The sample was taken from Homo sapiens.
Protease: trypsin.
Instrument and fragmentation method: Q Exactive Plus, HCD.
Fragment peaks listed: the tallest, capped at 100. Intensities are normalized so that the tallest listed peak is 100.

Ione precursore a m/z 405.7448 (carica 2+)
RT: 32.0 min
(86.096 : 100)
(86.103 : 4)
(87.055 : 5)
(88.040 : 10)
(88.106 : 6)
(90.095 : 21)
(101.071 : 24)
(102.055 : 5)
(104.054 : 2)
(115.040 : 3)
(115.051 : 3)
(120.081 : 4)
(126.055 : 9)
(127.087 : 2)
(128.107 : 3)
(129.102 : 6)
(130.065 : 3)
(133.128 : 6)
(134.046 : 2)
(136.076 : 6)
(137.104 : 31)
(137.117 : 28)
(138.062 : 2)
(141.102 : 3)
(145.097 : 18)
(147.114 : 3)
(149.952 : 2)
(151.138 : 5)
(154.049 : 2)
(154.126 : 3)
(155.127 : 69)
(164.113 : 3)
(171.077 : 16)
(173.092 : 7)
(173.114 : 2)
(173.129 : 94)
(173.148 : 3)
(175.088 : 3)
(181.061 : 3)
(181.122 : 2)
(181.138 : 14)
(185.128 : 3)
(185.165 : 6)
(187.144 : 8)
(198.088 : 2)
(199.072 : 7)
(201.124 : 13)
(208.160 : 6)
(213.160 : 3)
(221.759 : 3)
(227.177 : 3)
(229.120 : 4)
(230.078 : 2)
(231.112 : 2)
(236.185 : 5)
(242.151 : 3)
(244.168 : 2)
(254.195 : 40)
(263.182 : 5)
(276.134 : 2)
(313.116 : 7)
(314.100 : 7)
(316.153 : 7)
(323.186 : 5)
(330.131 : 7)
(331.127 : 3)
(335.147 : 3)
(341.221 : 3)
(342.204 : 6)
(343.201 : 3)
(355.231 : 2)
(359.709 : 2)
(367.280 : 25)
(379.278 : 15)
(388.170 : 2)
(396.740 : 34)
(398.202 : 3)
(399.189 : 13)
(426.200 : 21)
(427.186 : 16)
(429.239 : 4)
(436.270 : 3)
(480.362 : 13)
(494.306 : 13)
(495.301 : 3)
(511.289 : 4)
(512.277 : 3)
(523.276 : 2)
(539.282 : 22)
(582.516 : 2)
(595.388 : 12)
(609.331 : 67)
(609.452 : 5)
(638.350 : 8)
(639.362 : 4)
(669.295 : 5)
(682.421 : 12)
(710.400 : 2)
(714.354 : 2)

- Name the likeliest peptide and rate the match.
  QSDLLVK[Label:13C(6)15N(2)] (99%)

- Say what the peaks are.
  86.096 = Imm-L/I | 88.040 = Imm-D | 101.071 = a1 | 137.117 = y1-H2O | 155.127 = y1 | 185.165 = internal LV-CO | 198.088 = b2-H2O | 199.072 = b2-NH3 | 201.124 = internal DL-CO | 213.160 = internal LV | 227.177 = internal LL | 229.120 = internal DL | 236.185 = y2-H2O | 254.195 = y2 | 313.116 = b3-H2O | 314.100 = b3-NH3 | 331.127 = b3 | 342.204 = internal DLL | 367.280 = y3 | 396.740 = precursor-H2O^2 | 426.200 = b4-H2O | 427.186 = b4-NH3 | 480.362 = y4 | 539.282 = b5-H2O | 595.388 = y5 | 638.350 = b6-H2O | 682.421 = y6

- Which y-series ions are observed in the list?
  y1, y2, y3, y4, y5 and y6.

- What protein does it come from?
  Exosome complex component RRP45 (EXOSC9, Q06265), residues 95 to 101.

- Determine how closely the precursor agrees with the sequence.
  Theory gives m/z 405.7442; the error is then +1.5 ppm.

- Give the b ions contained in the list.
  b3.